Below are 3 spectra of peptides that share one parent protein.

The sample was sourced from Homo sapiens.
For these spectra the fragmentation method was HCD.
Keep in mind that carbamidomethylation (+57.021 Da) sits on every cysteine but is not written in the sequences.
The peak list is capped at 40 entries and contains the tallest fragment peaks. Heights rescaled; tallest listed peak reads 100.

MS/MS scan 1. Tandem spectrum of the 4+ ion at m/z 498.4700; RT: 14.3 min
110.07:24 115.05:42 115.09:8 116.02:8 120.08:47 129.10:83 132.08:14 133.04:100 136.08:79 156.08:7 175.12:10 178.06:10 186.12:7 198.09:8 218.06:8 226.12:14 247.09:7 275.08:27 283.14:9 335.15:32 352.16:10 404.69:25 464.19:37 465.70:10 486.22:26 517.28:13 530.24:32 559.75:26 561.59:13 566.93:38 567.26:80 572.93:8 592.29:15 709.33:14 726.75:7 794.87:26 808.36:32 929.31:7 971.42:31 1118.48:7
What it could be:
1) GGCQGNGNKFYSEKECR, near certain
Ions assigned:
- b2, 115.05
- F immonium, 120.08
- C(cam) immonium, 133.04
- Y immonium, 136.08
- y1, 175.12
- int(GC), 218.06
- a3, 247.09
- b3, 275.08
- y2, 335.15
- y5-H2O 2+, 352.16
- y6 2+, 404.69
- y3, 464.19
- y7 2+, 486.22
- y13 3+, 530.24
- y8 2+, 559.75
- y14 3+, 572.93
- y4, 592.29
- y11 2+, 709.33
- y13 2+, 794.87
- y6, 808.36
- y7, 971.42
- y8, 1118.48

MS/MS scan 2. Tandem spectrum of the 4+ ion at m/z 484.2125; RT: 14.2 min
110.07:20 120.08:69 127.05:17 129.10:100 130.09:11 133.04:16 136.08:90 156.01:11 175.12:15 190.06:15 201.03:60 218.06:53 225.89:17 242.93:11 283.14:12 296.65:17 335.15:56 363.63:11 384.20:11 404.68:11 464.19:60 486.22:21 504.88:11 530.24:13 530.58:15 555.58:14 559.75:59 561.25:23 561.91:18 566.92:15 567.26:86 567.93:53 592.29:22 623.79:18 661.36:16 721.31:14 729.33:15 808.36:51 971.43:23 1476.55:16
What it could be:
1) GCQGNGNKFYSEKECR, near certain
Ions assigned:
- F immonium, 120.08
- C(cam) immonium, 133.04
- Y immonium, 136.08
- y1, 175.12
- a2, 190.06
- b2, 218.06
- y4 2+, 296.65
- y2, 335.15
- y6 2+, 404.68
- y3, 464.19
- y7 2+, 486.22
- y13 3+, 530.24
- y13 3+ M+1, 530.58
- y8 2+, 559.75
- y4, 592.29
- y6, 808.36
- y7, 971.43

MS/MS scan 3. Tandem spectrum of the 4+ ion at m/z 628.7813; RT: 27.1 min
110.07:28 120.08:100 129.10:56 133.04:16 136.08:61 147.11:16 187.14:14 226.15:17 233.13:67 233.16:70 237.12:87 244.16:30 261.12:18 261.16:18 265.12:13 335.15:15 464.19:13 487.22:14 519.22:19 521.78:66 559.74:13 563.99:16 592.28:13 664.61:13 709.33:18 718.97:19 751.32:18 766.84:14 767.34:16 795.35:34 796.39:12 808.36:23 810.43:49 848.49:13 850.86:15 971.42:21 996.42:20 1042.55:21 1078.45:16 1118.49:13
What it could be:
1) LFPYGGCQGN(+0.98)GNKFYSEKECR, very likely
Ions assigned:
- F immonium, 120.08
- C(cam) immonium, 133.04
- Y immonium, 136.08
- int(PY-CO), 233.13
- a2, 233.16
- int(PY), 261.12
- b2, 261.16
- y2, 335.15
- y3, 464.19
- y8 2+, 559.74
- y4, 592.28
- y17 3+, 664.61
- y11 2+, 709.33
- y18 3+, 718.97
- y19 3+, 751.32
- y12 2+, 766.84
- y12 2+ M+1, 767.34
- b7, 795.35
- y6, 808.36
- y14-NH3 2+, 850.86
- y7, 971.42
- y17 2+, 996.42
- y8, 1118.49

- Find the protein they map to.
  Protein AMBP (AMBP, P02760).

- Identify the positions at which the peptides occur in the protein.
  LFPYGGCQGNGNKFYSEKECR (314-334), GGCQGNGNKFYSEKECR (318-334), GCQGNGNKFYSEKECR (319-334).

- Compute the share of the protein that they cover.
  Sequence coverage: 21/352 residues, 6%.